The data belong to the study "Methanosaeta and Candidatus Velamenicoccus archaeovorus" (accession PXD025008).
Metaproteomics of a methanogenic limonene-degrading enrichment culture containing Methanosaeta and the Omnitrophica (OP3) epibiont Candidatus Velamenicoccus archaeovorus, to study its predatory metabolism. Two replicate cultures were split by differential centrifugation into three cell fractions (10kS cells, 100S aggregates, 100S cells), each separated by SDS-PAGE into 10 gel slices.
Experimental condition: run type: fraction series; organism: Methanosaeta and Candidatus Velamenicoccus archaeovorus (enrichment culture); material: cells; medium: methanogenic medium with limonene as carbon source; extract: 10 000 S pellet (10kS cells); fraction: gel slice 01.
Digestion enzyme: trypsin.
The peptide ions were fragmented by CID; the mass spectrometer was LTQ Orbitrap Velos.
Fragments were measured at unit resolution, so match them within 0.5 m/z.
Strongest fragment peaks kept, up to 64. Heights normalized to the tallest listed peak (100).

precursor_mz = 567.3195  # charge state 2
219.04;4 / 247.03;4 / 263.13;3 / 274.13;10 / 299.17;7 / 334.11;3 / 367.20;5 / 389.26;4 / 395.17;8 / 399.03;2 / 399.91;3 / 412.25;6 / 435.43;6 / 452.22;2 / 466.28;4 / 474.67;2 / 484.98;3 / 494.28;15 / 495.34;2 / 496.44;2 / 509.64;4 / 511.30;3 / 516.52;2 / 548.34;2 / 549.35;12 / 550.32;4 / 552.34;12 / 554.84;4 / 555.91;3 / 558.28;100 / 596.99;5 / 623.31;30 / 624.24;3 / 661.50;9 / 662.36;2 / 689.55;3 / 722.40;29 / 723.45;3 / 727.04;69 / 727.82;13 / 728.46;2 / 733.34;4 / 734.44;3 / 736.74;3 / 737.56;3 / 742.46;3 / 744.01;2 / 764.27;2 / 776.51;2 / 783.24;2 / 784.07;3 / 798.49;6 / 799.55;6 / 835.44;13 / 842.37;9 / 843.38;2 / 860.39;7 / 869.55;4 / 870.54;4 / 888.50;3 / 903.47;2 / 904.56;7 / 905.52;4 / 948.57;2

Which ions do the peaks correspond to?
* 274.13 = y2
* 299.17 = b3
* 389.26 = y3
* 395.17 = b4-NH3
* 412.25 = b4
* 494.28 = b5-NH3
* 495.34 = b5-NH3 M+1
* 511.30 = b5
* 552.34 = y4
* 558.28 = precursor-H2O++
* 623.31 = y5
* 624.24 = y5 M+1
* 722.40 = y6
* 723.45 = y6 M+1
* 728.46 = b7-NH3
* 835.44 = y7
* 842.37 = b8-H2O
* 860.39 = b8
* 948.57 = y8

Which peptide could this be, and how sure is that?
{"QGLIVAYDVR": 0.99}

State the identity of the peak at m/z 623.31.
The signal at m/z 623.31 corresponds to y5, namely the last 5 residues (AYDVR), charge 1+.

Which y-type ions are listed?
y2, y3, y4, y5, y6, y7 and y8.

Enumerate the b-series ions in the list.
b3, b4, b5 and b8.